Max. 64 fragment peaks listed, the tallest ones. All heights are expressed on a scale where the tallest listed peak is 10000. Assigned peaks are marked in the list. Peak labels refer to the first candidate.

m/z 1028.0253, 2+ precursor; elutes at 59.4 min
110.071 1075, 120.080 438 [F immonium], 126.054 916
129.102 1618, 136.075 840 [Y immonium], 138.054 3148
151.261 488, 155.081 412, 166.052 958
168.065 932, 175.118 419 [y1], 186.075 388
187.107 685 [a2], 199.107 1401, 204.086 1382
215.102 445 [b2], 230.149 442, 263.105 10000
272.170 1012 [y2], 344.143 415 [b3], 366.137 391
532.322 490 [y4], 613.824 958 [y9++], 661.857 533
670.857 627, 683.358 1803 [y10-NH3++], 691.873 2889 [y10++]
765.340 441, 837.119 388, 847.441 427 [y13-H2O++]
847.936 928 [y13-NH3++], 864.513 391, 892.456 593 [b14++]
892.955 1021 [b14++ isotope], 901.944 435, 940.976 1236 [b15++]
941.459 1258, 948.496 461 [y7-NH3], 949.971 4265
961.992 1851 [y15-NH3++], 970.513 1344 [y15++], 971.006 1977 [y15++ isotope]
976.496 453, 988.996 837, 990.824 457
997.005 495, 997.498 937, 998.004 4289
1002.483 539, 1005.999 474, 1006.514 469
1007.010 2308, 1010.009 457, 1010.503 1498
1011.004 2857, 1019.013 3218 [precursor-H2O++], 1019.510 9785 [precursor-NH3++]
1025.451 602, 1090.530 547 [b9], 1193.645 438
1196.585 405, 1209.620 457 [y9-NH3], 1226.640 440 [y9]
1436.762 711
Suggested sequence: DVETIDRFNNYRLFPR
Probability: 0.99
Other candidates: none
Chemical formula: C92H139N27O27 | Theoretical neutral mass: 2054.0334 Da | Bond coverage: 9 of 15 | From protein: ERO1-like protein alpha (ERO1A, Q96HE7) | Protein's organism: Homo sapiens | Stretches of unproven order: T4-D6, F8-N9, N10-R12, L13-F14

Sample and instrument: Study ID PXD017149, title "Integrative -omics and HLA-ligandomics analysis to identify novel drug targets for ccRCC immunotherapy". The sample was taken from Homo sapiens. Sample details: material: tumor tissue; clinical group: clear cell renal cell carcinoma; extract: HLA class II peptides (Tü39 and L243 immunoprecipitation). Keep in mind that nobody digested this sample with a protease before measuring it. MS2 spectra: HCD, acquired on LTQ Orbitrap.